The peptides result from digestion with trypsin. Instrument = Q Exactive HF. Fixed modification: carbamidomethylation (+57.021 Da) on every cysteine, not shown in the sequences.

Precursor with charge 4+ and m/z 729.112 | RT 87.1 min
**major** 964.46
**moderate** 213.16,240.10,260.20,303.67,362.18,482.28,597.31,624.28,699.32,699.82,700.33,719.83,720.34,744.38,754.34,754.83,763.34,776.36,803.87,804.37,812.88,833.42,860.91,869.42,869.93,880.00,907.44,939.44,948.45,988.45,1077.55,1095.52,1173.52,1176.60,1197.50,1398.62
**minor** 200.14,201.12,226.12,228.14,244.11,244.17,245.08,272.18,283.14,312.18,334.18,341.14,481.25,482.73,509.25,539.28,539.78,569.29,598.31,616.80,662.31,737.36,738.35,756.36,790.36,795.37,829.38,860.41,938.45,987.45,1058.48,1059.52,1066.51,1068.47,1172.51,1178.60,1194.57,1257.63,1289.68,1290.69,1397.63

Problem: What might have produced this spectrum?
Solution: IDSHKDIEQQEDSVLVLGYFDGLHR
Assignment confidence: very high

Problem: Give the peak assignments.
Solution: 312.18: y2, 482.28: y4, 597.31: y5, 744.38: y6, 907.44: y7, 964.46: y8, 482.73: y8^2, 1077.55: y9, 539.28: y9^2, 1176.60: y10, 1289.68: y11, 938.45: b8, 1066.51: b9, 1194.57: b10, 662.31: b11^2, 719.83: b12^2, 763.34: b13^2, 812.88: b14^2, 869.42: b15^2, 1059.52: y9-H2O, 754.34: b13-H2O^2, 754.83: b13-NH3^2, 803.87: b14-H2O^2, 804.37: b14-NH3^2, 860.41: b15-H2O^2, 860.91: b15-NH3^2, 201.12: a2, 213.16: int. VL, 245.08: int. ED, 539.78: y9^2 M+1, 720.34: b12^2 M+1

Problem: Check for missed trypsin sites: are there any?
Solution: 1, on the C-terminal side of K5.

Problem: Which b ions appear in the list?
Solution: b8, b9, b10, b11, b12, b13, b14 and b15.

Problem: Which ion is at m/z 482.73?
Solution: For m/z 482.73, the assignment is y8^2: the last 8 residues (GYFDGLHR), charge 2+.